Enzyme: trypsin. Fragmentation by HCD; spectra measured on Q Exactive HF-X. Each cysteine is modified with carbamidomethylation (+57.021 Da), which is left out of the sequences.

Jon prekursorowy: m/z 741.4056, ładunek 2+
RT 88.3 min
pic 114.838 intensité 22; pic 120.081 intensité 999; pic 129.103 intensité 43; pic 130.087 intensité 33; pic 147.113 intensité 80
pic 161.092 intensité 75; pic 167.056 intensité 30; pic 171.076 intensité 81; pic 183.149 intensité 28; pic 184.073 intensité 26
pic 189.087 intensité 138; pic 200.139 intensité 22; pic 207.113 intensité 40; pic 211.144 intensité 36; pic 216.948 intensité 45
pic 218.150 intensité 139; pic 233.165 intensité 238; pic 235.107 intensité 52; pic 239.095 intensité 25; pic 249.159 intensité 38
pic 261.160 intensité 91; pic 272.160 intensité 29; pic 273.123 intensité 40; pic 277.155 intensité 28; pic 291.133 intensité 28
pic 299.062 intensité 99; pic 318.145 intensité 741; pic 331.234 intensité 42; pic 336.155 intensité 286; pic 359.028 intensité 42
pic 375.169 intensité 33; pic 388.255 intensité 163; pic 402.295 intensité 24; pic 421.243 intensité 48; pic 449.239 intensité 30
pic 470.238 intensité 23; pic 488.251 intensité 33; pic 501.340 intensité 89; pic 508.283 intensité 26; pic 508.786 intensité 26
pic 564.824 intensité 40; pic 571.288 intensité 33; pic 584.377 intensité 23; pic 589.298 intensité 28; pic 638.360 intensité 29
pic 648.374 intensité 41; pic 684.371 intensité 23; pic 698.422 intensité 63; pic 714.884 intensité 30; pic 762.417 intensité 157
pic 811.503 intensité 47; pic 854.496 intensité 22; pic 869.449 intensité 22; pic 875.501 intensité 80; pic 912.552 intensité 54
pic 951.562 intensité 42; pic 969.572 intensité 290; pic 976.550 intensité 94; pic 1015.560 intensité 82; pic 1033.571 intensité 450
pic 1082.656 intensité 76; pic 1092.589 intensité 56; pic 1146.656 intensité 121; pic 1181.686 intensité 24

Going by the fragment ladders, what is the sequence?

The precursor has m/z 741.4056 and charge 2+, which gives a neutral mass of 1480.797 Da.

Stepping through the y ions from the C-terminus, beginning from water plus a proton (19.018):
y1 147.113: +128.095 = K
y2 218.150: +71.037 = A
y3 331.234: +113.084 = L/I
y4 388.255: +57.021 = G
y5 501.340: +113.085 = L/I
y6 648.374: +147.034 = M(+15.99)
y7 762.417: +114.043 = N
y8 875.501: +113.084 = L/I
y9 976.550: +101.049 = T
y10 1033.571: +57.021 = G
y11 1146.656: +113.085 = L/I
The whole peptide (MH+) lies 335.15 above the last y ion, matching an unread stretch

Start at 1.007 (a proton) and follow the b series from the N-terminus:
b2 189.087: +188.080 = possibly G + M, or S + T (order not shown)
b3 336.155: +147.068 = F
b4 449.239: +113.084 = L/I

What the steps support is [188.080]FLGTLNM(ox)LGLAK; they leave the rest open. Read L as L or I.

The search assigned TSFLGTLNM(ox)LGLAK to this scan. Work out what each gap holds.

TS accounts for the 188.080 gap (calc. 188.080).
The peptide's calculated mass is 1480.796 Da.

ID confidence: secure
Ion assignments: imm F 120.081, y1-H2O 129.103, y1-NH3 130.087, y1 147.113, a2 161.092, b2-H2O 171.076, b2 189.087, y2-H2O 200.139, int. SF-CO 207.113, y2 218.150, int. FL-CO 233.165, int. SF 235.107, int. FL 261.160, int. LGT 272.160, b3-H2O 318.145, y3 331.234, b3 336.155, int. LNM(ox) 375.169, y4 388.255, a4 421.243, b4 449.239, b5-H2O 488.251, y5 501.340, y10-H2O^2 508.283, y10-H2O^2 iso1 508.786, y11-H2O^2 564.824, y6-CH4SO 584.377, b6-H2O 589.298, y12-H2O^2 638.360, y6 648.374, y7-CH4SO 698.422, y7 762.417, y8-CH4SO 811.503, y8 875.501, y9-CH4SO 912.552, y10-CH4SO 969.572, y9 976.550, y10-H2O 1015.560, y10 1033.571, y11-CH4SO 1082.656, y11 1146.656